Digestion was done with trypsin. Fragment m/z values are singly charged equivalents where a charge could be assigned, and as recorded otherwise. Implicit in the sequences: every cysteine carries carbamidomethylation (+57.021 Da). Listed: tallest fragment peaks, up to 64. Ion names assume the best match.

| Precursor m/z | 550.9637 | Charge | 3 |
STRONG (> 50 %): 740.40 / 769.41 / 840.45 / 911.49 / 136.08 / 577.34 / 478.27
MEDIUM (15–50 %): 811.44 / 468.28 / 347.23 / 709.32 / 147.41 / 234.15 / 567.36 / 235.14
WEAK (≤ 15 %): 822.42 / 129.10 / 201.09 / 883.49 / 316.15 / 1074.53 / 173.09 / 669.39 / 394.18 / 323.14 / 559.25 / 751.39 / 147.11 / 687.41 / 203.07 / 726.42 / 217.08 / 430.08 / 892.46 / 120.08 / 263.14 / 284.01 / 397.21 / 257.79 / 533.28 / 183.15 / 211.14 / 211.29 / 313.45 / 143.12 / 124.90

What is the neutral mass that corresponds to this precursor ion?
By the relation M = (m/z − 1.00728) × 3, M is 1649.869 Da.

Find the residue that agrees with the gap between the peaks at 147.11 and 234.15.
The interval measures 87.04 and matches serine (S), residue mass 87.03.

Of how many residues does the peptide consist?
Peptide length = 15 residues.

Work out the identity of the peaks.
| m/z | ion |
|---|---|
| 129.10 | y(1)-H2O |
| 136.08 | imm. Y |
| 147.11 | y(1) |
| 203.07 | internal SD |
| 234.15 | y(2) |
| 235.14 | internal YV-CO |
| 263.14 | internal YV |
| 347.23 | y(3) |
| 394.18 | internal YVM |
| 468.28 | b(4) |
| 478.27 | y(4) |
| 567.36 | b(5) |
| 577.34 | y(5) |
| 740.40 | y(6) |
| 751.39 | b(7)-H2O |
| 769.41 | b(7) |
| 811.44 | y(7) |
| 840.45 | b(8) |
| 883.49 | a(9) |
| 911.49 | b(9) |

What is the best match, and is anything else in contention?
KPEIVSDAAYVMLSK (99%)

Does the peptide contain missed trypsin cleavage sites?
No missed cleavages.